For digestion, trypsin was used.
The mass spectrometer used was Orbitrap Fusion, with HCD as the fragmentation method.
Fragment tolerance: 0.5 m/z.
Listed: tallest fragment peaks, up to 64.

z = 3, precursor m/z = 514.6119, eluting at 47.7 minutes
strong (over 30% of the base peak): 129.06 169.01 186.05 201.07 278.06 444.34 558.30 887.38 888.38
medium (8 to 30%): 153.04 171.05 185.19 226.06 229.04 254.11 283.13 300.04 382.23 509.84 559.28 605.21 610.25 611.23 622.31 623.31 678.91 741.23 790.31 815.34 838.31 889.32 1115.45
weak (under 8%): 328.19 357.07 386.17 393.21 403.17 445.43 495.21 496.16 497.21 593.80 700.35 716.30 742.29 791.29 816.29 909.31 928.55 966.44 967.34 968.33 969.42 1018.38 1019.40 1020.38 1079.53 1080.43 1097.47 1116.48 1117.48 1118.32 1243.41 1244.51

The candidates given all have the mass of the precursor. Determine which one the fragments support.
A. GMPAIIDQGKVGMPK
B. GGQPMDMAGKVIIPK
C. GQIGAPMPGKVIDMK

C fits best. Matched ions (b and y): 3 for A, 1 for B and 16 for C.

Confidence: firm, 99%
Labelled peaks: 129.06 y_1-H2O, 169.01 b_2-NH3, 186.05 b_2, 278.06 y_2, 393.21 y_3, 444.34 y_8 2+, 509.84 y_9 2+ or b_11-H2O 2+, 558.30 y_10 2+, 593.80 y_11 2+, 605.21 y_5, 622.31 y_12 2+, 678.91 y_13 2+, 716.30 y_6-NH3, 790.31 y_7, 887.38 y_8, 888.38 y_8 isotope, 1115.45 y_10, 1116.48 y_10 isotope